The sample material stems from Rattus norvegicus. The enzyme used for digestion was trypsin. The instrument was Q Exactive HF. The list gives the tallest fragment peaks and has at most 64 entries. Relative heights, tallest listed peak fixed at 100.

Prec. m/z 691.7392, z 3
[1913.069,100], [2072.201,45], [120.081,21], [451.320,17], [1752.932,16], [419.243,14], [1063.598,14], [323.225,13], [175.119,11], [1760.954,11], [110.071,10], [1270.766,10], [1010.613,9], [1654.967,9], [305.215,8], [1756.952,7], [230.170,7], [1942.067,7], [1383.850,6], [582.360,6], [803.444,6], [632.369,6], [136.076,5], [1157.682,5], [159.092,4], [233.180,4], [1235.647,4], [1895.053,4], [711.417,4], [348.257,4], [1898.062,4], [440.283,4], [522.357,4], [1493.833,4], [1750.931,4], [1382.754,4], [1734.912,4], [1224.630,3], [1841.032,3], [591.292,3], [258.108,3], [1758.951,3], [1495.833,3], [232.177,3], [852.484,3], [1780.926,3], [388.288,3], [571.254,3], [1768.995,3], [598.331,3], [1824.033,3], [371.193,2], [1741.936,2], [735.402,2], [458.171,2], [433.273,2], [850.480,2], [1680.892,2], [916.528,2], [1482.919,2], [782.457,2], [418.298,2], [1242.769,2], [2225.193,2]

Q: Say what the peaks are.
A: 175.119 = y1 +R, 419.243 = y3 +LM, 591.292 = y5 +GD, 803.444 = y7 +LV, 916.528 = y8 +I, 1063.598 = y9 +F, 1235.647 = y11 +GD, 1010.613 = b4, 1157.682 = b5 +F, 1270.766 = b6 +I, 1383.850 = b7 +L, 1482.919 = b8 +V, 1654.967 = b10 +GD, 1242.769 = a6, 120.081 = immonium F, 305.215 = intact tag

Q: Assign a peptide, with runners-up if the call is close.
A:
1. (+304.21)-TK(+304.21)GDFILVGDLMR - secure